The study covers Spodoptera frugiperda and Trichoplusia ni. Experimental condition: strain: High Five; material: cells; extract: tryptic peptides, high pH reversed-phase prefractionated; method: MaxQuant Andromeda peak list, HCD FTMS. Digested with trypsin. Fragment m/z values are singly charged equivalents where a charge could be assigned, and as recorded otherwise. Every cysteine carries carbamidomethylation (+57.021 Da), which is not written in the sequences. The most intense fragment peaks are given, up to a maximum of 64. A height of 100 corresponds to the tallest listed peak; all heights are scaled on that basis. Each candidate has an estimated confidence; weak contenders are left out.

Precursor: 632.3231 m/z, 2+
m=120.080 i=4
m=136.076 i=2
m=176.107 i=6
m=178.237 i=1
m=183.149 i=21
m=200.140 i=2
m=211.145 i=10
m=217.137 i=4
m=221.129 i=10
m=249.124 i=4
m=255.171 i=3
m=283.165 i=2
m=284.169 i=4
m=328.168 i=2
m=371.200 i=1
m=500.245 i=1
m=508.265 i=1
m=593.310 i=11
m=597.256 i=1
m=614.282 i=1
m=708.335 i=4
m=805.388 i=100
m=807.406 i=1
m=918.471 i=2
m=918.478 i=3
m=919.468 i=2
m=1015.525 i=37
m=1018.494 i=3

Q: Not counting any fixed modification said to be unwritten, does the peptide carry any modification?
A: No, none.

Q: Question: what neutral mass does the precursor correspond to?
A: 1262.632 Da, i.e. (m/z − 1.00728) × 2.

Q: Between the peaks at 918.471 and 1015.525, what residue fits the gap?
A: Subtraction gives 97.054, which matches the residue mass of proline (P) (97.053).

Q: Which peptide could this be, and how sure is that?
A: FTPLPDSMLSR (prob. 99%)

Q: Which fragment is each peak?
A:
805.388,y7+
1015.525,y9+
183.149,internal-PL-CO
593.310,y5+
211.145,internal-PL
221.129,a2+
249.124,b2+
708.335,y6+
120.080,imm F
328.168,b3-H2O+
919.468,y8+ iso1
918.471,y8+
508.265,y9++

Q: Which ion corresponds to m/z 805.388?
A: mz=805.388; ion=y7+; description=the last 7 residues (PDSMLSR), charge 1+